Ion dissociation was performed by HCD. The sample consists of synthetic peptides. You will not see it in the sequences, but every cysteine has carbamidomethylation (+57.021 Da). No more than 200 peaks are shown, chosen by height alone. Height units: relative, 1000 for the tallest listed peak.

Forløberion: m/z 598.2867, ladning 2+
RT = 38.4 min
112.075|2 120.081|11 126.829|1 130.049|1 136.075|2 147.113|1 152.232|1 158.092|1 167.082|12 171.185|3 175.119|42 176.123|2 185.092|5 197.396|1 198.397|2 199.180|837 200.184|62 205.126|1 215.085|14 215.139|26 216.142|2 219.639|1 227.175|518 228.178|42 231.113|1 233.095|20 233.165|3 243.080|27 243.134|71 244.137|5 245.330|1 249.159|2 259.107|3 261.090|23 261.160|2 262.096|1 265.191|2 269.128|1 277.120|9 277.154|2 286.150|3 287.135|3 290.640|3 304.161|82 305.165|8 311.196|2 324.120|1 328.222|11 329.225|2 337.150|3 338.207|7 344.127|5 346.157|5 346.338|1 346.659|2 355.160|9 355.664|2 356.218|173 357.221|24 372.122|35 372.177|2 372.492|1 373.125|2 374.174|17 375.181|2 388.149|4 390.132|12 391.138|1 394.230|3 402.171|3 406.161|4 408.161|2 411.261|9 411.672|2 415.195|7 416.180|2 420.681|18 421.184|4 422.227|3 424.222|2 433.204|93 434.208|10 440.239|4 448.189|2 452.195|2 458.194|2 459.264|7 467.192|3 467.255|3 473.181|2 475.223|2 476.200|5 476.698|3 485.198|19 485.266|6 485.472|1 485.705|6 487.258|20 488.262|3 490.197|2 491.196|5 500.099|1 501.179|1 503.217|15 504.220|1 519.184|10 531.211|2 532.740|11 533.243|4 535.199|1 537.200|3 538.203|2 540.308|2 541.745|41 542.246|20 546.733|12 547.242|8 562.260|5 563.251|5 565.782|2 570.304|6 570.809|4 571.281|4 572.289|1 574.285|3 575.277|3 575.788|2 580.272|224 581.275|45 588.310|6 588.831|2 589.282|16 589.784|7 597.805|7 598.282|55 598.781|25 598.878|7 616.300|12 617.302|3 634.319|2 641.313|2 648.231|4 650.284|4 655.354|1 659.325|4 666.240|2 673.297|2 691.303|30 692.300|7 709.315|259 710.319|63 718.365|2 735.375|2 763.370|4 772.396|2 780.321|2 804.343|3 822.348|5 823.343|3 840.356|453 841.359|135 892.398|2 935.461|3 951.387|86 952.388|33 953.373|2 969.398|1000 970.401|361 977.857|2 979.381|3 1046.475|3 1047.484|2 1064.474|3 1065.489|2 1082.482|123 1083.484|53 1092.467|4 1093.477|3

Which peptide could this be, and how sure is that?
LLEMEFEER, probability 99%

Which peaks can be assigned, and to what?
175.12: y1 +R
304.16: y2 +E
433.20: y3 +E
580.27: y4 +F
290.64: y4^2
709.32: y5 +E
355.16: y5^2
840.36: y6 +M
420.68: y6^2
969.40: y7 +E
485.20: y7^2
1082.48: y8 +L
541.75: y8^2
227.18: b2 +LL
356.22: b3 +E
487.26: b4 +M
616.30: b5 +E
763.37: b6 +F
158.09: y1-17
286.15: y2-18
287.14: y2-17
415.20: y3-18
416.18: y3-17
562.26: y4-18
563.25: y4-17
691.30: y5-18
346.16: y5-18^2
822.35: y6-18
411.67: y6-18^2
951.39: y7-18
476.20: y7-18^2
1064.47: y8-18
532.74: y8-18^2
338.21: b3-18
199.18: a2
328.22: a3
459.26: a4
588.31: a5
735.38: a6
589.28: p-18^2
598.28: p^2
215.14: internal LE-28
233.10: internal EM-28
243.08: internal EM-18
243.13: internal LE
259.11: internal EF-18
261.09: internal EM
277.12: internal EF
372.12: internal EME-18
374.17: internal LEM
388.15: internal EFE-18
390.13: internal EME
406.16: internal EFE
408.16: internal MEF
503.22: internal LEME
537.20: internal EMEF
120.08: immonium F
176.12: y1 M+1
200.18: a2 M+1
216.14: internal LE-28 M+1
228.18: b2 M+1
244.14: internal LE M+1
262.10: internal EM M+1
305.17: y2 M+1
329.23: a3 M+1
346.66: y5-18^2 M+1
355.66: y5^2 M+1
357.22: b3 M+1
373.13: internal EME-18 M+1
375.18: internal LEM M+1
391.14: internal EME M+1
421.18: y6^2 M+1
434.21: y3 M+1
476.70: y7-18^2 M+1
488.26: b4 M+1
504.22: internal LEME M+1
533.24: y8-18^2 M+1
538.20: internal EMEF M+1
542.25: y8^2 M+1
581.28: y4 M+1
589.78: p-18^2 M+1
598.78: p^2 M+1
617.30: b5 M+1
710.32: y5 M+1
841.36: y6 M+1
952.39: y7-18 M+1
970.40: y7 M+1
1083.48: y8 M+1

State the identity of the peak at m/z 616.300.
The ion observed at m/z 616.300 is b5. It represents the first 5 residues (LLEME), charge 1+.